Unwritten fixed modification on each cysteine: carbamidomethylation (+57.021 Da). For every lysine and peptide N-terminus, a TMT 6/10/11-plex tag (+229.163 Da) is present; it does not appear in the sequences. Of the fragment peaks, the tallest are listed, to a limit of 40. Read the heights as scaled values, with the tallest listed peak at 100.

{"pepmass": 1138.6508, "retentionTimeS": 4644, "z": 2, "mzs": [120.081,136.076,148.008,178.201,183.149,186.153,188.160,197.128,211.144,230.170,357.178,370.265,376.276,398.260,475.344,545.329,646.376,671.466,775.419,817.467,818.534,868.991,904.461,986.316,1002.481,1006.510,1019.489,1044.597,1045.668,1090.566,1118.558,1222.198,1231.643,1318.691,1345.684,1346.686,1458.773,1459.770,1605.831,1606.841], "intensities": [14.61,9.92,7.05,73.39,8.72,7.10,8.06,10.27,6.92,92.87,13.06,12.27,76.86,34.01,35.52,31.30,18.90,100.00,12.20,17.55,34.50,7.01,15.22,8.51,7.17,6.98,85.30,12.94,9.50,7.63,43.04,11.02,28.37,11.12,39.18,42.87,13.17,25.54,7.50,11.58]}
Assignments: F immonium = 120.081, int PV = 197.128, tag ion = 230.170, a2 = 370.265, y1 = 376.276, b2 = 398.260, y2 = 475.344, b3 = 545.329, b4 = 646.376, y4 = 671.466, b5 = 775.419, y5 = 818.534, b6 = 904.461, b7 = 1019.489, y7 = 1045.668, a8 = 1090.566, b8 = 1118.558, b9 = 1231.643, b10 = 1345.684, b10 iso1 = 1346.686, b11 = 1458.773, b12 = 1605.831, b12 iso1 = 1606.841
Peptide matches:
  PAFTEEDVLNIFPVVK - 99%
PTMs: only the fixed ones
Calculated monoisotopic mass: 2275.2870 Da
Mass error: +0.0 ppm
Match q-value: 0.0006
Observed mass: 2275.287 Da

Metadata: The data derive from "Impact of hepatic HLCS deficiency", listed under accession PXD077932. The sample originates from Mus musculus. Conditions of this sample: run type: fraction series; material: liver; genotype: Hlcs floxed; time: 24 h fasted; tmt mix: eGFP-injected control and iCre-injected Hlcs liver knockout; fraction: 10. The peptides come from proteins digested with trypsin. Tandem mass spectra were obtained on Orbitrap Fusion Lumos by means of HCD fragmentation.